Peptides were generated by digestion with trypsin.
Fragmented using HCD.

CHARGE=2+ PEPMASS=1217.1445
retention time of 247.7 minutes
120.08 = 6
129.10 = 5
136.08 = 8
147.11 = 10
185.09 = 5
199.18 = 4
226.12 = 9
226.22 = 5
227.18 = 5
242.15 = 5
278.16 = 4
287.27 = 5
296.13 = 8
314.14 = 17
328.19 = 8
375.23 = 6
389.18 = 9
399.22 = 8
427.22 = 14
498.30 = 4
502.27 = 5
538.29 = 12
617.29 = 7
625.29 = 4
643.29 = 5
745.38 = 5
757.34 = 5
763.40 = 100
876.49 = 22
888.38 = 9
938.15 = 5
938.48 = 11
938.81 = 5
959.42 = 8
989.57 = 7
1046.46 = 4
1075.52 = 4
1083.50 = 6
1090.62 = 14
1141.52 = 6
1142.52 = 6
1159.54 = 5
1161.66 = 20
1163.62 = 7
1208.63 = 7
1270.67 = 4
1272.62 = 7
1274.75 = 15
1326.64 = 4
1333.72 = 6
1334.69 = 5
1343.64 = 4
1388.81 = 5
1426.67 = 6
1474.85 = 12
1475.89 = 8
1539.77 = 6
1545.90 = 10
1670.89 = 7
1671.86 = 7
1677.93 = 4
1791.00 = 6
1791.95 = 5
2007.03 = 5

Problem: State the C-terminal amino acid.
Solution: K, lysine.

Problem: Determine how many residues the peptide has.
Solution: It contains 22 residues.

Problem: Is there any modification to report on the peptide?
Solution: No, there is none to report.

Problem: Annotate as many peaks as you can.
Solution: 763.40 (y6) | 876.49 (y7) | 1161.66 (y10) | 314.14 (b3) | 1274.75 (y11) | 427.22 (b4) | 1090.62 (y9) | 538.29 (y4) | 1474.85 (y13) | 1545.90 (y14) | 147.11 (y1) | 888.38 (b8) | 226.12 (internal PQ) | 389.18 (internal PQY) | 959.42 (b9) | 136.08 (immonium Y) | 296.13 (b3-H2O) | 399.22 (a4) | 1272.62 (b12) | 1670.89 (b16) | 617.29 (internal PQYLD) | 989.57 (y8) | 1208.63 (precursor-NH3²⁺) | 1539.77 (b15-H2O) | 375.23 (y3) | 1791.00 (y16) | 1142.52 (b11-NH3) | 1141.52 (b11-H2O) | 185.09 (b2) | 502.27 (internal IPQY) | 129.10 (y1-H2O) | 1159.54 (b11) | 2007.03 (y18) | 643.29 (b6) | 227.18 (internal LL) | 757.34 (b7) | 1046.46 (b10) | 199.18 (internal LL-CO) | 1343.64 (b13) | 625.29 (b6-H2O) | 1326.64 (b13-NH3)

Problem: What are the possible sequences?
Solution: PSELSENMASLLATIIPQYLDK [99%]

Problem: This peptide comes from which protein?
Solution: Aldehyde dehydrogenase, dimeric NADP-preferring (ALDH3A1, P30838), residues 139 to 160.

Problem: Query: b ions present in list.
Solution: b2, b3, b4, b6, b7, b8, b9, b10, b11, b12, b13 and b16.

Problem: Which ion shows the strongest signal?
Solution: That's y6 at m/z 763.40, in other words the last 6 residues (PQYLDK), charge 1+.

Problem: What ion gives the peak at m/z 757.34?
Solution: The peak at m/z 757.34 belongs to b7, i.e. the first 7 residues (PSELSEN), charge 1+.